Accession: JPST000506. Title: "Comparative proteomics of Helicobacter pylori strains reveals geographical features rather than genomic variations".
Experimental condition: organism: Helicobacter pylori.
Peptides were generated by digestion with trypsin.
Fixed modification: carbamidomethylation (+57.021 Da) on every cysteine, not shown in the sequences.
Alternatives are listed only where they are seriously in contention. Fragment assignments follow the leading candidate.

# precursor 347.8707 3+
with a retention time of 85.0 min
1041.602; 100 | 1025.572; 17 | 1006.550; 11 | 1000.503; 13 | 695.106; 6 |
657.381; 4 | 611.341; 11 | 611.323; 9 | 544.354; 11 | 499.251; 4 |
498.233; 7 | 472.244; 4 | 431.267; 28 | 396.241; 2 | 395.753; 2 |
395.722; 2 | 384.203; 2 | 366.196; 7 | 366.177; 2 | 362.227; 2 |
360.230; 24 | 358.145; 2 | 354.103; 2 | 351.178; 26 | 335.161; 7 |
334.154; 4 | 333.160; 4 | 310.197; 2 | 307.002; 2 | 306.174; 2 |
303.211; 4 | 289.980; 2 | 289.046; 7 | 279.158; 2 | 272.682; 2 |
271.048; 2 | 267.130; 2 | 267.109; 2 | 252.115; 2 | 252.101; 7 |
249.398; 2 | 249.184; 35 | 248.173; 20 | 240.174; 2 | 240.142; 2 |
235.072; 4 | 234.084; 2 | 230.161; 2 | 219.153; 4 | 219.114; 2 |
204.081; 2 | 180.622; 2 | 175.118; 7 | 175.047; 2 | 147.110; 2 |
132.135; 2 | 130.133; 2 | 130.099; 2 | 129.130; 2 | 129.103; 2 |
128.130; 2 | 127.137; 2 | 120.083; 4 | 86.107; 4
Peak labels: 175.118 y(1) +R, 303.211 y(2) +K, 360.230 y(3) +G, 180.622 y(3)²⁺, 431.267 y(4) +A, 544.354 y(5) +L, 272.682 y(5)²⁺, 395.753 y(7)²⁺ +VF, 252.115 b(2) +NH, 351.178 b(3) +V, 498.233 b(4) +F, 611.323 b(5) +L, 306.174 b(5)²⁺, 333.160 b(3)-H2O, 334.154 b(3)-NH3, 1041.602 precursor, 384.203 internal HVF, 120.083 imm. F
Ranking:
- NHVFLAGKR, 99%
Modifications: none | Calculated monoisotopic mass: 1040.5879 Da | Bonds covered: 7 of 8 | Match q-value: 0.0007 | From protein: Diaminopimelate epimerase (dapF, O25290) | Position in protein: 89-97 | Species: Helicobacter pylori | Observed mass: 1040.590 Da | Order taken from the database: N1-H2